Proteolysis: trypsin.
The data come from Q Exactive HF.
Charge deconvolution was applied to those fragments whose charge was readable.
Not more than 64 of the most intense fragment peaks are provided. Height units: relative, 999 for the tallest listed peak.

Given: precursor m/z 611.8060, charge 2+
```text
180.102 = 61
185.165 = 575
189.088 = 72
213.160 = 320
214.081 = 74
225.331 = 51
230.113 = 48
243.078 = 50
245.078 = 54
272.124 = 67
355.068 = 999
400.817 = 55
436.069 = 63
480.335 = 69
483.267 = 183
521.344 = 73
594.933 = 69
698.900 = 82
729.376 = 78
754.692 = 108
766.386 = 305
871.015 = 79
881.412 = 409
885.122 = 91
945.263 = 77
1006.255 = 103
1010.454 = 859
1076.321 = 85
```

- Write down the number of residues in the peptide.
  11 residues long.

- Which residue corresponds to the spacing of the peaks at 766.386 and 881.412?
  Subtraction gives 115.026, which matches the residue mass of aspartate (D) (115.027).

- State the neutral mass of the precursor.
  It comes to 1221.597 Da, via (m/z − 1.00728) × 2.

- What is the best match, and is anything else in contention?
  - VIEDGPEPRPN (99%)

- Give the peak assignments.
  185.17 [a2]; 213.16 [b2]; 230.11 [y2]; 245.08 [int(ED)]; 483.27 [y4]; 766.39 [y7]; 881.41 [y8]; 1010.45 [y9]

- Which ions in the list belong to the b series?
  b2.